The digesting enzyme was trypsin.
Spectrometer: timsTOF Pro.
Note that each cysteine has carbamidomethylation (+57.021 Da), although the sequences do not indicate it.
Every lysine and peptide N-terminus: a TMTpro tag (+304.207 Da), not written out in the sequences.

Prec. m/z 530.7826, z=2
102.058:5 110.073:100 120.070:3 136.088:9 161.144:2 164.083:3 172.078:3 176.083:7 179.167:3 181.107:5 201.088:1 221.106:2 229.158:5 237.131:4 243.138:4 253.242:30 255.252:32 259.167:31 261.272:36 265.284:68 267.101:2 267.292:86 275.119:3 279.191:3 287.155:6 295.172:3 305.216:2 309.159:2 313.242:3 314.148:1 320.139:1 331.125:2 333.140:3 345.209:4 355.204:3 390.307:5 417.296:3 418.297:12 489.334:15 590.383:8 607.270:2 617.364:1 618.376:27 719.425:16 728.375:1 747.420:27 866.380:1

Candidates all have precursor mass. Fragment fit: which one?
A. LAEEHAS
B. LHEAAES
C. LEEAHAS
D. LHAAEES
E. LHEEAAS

A.

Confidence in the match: 0.85
Peak annotations: 110.073 imm(H) | 305.216 tag ion | 314.148 y3 | 418.297 b1 | 489.334 b2 | 590.383 a3 | 618.376 b3 | 719.425 a4 | 747.420 b4